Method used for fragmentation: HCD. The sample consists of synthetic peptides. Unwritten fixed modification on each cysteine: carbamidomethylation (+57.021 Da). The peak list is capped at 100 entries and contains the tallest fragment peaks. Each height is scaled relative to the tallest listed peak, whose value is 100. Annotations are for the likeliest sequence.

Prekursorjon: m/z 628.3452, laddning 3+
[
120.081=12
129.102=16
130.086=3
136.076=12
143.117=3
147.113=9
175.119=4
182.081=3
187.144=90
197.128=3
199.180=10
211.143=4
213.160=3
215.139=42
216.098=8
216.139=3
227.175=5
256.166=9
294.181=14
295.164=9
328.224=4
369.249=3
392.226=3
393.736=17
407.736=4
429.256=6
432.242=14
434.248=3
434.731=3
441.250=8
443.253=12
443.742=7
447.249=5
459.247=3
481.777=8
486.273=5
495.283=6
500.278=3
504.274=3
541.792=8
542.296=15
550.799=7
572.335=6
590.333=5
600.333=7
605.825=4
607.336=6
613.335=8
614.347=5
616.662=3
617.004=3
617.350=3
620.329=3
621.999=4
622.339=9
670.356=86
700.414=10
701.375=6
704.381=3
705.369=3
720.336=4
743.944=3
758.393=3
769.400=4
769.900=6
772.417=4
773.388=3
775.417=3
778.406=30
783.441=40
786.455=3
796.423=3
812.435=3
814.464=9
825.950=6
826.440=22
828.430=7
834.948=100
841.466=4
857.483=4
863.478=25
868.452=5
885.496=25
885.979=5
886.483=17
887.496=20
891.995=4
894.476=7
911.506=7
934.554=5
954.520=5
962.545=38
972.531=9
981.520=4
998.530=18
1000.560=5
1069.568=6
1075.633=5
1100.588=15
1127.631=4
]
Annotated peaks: y1 +K (147.113), y2 +F (294.181), y3 +F (441.250), y4 +T (542.296), y5 +A (613.335), y6 +G (670.356), y7 +L (783.441), y7^2 (392.226), y8 +Q (911.506), y9 +S (998.530), y10 +A (1069.568), y14^2 (778.406), y15^2 +L (834.948), b2 +TL (215.139), b3 +L (328.224), b6 +GRC (701.375), b7 +I (814.464), b7^2 (407.736), b8 +A (885.496), b8^2 (443.253), b9 +S (972.531), b10 +Q (1100.588), b10^2 (550.799), b11^2 +L (607.336), y1-H2O (129.102), y1-NH3 (130.086), y8-NH3 (894.476), y8-H2O^2 (447.249), y14-H2O^2 (769.400), y14-NH3^2 (769.900), y15-H2O^2 (825.950), y15-NH3^2 (826.440), b2-H2O (197.128), b8-H2O^2 (434.248), b9-H2O (954.520), b10-H2O^2 (541.792), a2 (187.144), prec-H2O^3 (622.339), int(LL-CO) (199.180), int(SQ) (216.098), int(LL) (227.175), immonium F (120.081)
Putative IDs:
- TLLGRCIASQLGATFFK, 0.99
Monoisotopic mass: 1882.0135 Da | Precursor mass error: +0.1 ppm | Cleavages seen: 13 of 16 | Observed mass: 1882.014 Da | Stretches of unproven order: T1-L2, G4-C6